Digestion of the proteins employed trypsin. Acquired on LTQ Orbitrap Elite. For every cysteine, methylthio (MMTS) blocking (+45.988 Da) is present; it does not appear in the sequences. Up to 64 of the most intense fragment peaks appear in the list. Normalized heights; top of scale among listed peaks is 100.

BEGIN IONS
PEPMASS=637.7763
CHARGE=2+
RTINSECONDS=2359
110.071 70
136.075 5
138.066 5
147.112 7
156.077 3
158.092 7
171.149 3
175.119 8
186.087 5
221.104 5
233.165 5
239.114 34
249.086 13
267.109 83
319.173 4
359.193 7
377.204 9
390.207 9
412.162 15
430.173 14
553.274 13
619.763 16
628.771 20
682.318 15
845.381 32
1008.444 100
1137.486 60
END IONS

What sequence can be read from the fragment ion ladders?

Neutral mass 1273.538 Da (precursor m/z 637.7763, 2+).

y series from the C-terminal end, starting value H2O + H+ (19.018):
y1 175.119: +156.101 = R
y3 319.173: +144.054 = tentatively G + S, order unknown
y4 390.207: +71.034 = A
y5 553.274: +163.067 = Y
y6 682.318: +129.044 = E
y7 845.381: +163.063 = Y
y8 1008.444: +163.063 = Y
y9 1137.486: +129.042 = E
MH+ - last y ion: 137.06 = H

b ladder, read from the N-terminal end, beginning with a proton (1.007):
b2 267.109: +266.102 = tentatively E + H, order unknown
b3 430.173: +163.064 = Y

Sequence with mass gaps: HEYYEYA[144.054 Da]R.

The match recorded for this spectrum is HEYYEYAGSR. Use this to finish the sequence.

144.054 = GS (calculated 144.053)
Whole peptide: calculated 1273.536 Da, measured 1273.538.

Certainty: 0.99
Ions assigned:
110.071	imm(H)
136.075	imm(Y)
158.092	y1-NH3
175.119	y1
239.114	a2
267.109	b2
319.173	y3
390.207	y4
412.162	b3-H2O
430.173	b3
553.274	y5
628.771	p-H2O++
682.318	y6
845.381	y7
1008.444	y8
1137.486	y9